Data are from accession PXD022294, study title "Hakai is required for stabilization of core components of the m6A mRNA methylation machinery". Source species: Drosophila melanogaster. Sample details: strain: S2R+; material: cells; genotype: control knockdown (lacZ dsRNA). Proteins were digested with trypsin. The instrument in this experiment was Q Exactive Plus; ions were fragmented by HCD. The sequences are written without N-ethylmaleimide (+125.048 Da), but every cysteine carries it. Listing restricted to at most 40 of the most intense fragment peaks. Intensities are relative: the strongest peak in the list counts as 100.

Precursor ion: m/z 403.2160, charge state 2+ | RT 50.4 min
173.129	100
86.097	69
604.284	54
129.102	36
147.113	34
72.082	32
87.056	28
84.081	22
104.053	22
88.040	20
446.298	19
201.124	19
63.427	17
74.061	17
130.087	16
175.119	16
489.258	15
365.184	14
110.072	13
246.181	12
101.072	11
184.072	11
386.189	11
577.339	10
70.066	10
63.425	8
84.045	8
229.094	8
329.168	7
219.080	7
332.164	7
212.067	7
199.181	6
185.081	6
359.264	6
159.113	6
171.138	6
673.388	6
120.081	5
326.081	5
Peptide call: NNMSLVK (99%)
Chemical formula: C33H60N10O11S | Theoretical neutral mass: 804.4164 Da | Precursor mass error: +1.3 ppm | Intensity explained: 45% | Bonds covered: 5 of 6 | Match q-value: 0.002 | Protein's organism: Drosophila melanogaster | Residues whose order the peaks leave open: none
Fragment assignments: immonium L/I (86.097), y1-H2O (129.102), y1 (147.113), immonium V (72.082), a1 (87.056), immonium K-NH3 (84.081), immonium M (104.053), y4 (446.298), y1-NH3 (130.087), y2 (246.181), y5 (577.339), b2 (229.094), internal MSL (332.164), b2-NH3 (212.067), y3 (359.264)